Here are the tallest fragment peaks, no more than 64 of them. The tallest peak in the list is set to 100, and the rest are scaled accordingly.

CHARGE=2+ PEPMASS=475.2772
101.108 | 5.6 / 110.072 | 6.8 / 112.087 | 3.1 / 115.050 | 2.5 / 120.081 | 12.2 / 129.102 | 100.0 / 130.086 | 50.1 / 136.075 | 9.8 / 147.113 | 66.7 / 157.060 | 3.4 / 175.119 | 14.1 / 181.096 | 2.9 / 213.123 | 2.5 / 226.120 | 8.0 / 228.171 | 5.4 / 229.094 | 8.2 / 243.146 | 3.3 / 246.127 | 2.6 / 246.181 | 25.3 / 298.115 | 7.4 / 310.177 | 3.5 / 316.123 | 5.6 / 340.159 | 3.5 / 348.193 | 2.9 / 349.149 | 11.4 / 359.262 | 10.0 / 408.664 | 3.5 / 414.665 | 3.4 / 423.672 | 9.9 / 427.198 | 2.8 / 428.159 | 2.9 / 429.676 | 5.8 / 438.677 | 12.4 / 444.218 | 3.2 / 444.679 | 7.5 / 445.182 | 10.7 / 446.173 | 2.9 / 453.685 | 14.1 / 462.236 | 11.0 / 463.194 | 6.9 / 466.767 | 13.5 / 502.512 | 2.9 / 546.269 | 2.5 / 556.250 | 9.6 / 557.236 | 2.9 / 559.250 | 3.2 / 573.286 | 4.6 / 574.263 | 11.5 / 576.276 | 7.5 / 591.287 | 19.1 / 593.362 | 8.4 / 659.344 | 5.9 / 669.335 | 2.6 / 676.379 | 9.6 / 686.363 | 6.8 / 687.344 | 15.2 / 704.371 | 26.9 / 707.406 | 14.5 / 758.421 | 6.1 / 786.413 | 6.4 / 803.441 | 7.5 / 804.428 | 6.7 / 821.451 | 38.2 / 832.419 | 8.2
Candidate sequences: {"KNNSFLVK": "99%"}
Molecular formula: C43H72N12O12; Theoretical neutral mass: 948.5393 Da; Share of listed intensity explained: 75%; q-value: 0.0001; Observed mass: 948.540 Da
Interpreted peaks:
  101.11 a_1
  120.08 imm. F
  129.10 y_1-H2O
  130.09 y_1-NH3
  147.11 y_1
  226.12 b_2-NH3
  228.17 y_2-H2O
  229.09 internal-NN
  243.15 b_2
  246.18 y_2
  298.12 internal-NNS-H2O
  316.12 internal-NNS
  340.16 b_3-NH3
  348.19 internal-SFL
  349.15 internal-NSF
  359.26 y_3
  427.20 b_4-NH3
  444.22 b_4
  462.24 internal-NSFL
  463.19 internal-NNSF
  466.77 prec-NH3²⁺
  574.26 b_5-NH3
  591.29 b_5
  593.36 y_5
  676.38 a_6
  686.36 b_6-H2O
  687.34 b_6-NH3
  704.37 b_6
  707.41 y_6
  786.41 b_7-NH3
  803.44 b_7
  804.43 y_7-NH3
  821.45 y_7

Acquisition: The peptides come from proteins digested with trypsin. MS instrument: Q Exactive.